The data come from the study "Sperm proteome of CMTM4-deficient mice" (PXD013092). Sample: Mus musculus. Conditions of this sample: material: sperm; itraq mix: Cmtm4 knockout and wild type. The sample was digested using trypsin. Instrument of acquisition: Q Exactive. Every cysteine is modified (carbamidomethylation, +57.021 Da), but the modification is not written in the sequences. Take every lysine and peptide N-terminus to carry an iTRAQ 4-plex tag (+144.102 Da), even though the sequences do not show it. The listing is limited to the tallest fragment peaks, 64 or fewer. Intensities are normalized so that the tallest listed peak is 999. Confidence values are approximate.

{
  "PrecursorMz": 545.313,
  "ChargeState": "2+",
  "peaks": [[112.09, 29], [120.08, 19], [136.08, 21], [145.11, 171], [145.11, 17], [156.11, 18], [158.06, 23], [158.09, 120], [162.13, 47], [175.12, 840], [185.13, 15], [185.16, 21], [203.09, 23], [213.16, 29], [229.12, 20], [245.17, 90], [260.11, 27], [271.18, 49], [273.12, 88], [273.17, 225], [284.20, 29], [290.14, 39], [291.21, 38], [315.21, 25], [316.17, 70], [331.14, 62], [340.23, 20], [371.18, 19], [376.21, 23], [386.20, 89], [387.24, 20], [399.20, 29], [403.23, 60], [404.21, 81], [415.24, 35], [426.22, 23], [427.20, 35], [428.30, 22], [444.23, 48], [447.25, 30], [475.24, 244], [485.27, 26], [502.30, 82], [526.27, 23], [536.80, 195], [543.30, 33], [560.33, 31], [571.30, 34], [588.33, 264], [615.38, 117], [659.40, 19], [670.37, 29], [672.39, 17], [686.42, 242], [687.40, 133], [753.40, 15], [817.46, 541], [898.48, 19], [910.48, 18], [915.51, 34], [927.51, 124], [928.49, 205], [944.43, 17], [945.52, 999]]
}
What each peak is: 175.12 y1+; 290.14 y2+; 403.23 y3+; 502.30 y4+; 615.38 y5+; 686.42 y6+; 817.46 y7+; 273.17 b1+; 404.21 b2+; 475.24 b3+; 588.33 b4+; 687.40 b5+; 915.51 b7+; 158.09 y1-NH3+; 273.12 y2-NH3+; 485.27 y4-NH3+; 571.30 b4-NH3+; 670.37 b5-NH3+; 898.48 b7-NH3+; 245.17 a1+; 376.21 a2+; 447.25 a3+; 560.33 a4+; 659.40 a5+; 536.80 precursor-NH3++; 185.13 AL internal; 185.16 LV-CO internal; 203.09 MA internal; 213.16 LV internal; 229.12 LD internal; 284.20 ALV internal; 316.17 MAL internal; 415.24 MALV internal; 112.09 imm(R-NH3); 145.11 whole tag
Likeliest peptide: QMALVLDR, probability 0.99
Modifications: only the fixed ones; Calculated monoisotopic mass: 1088.6134 Da; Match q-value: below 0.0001; Protein match: Triokinase/FMN cyclase (Tkfc, Q8VC30); Organism: Mus musculus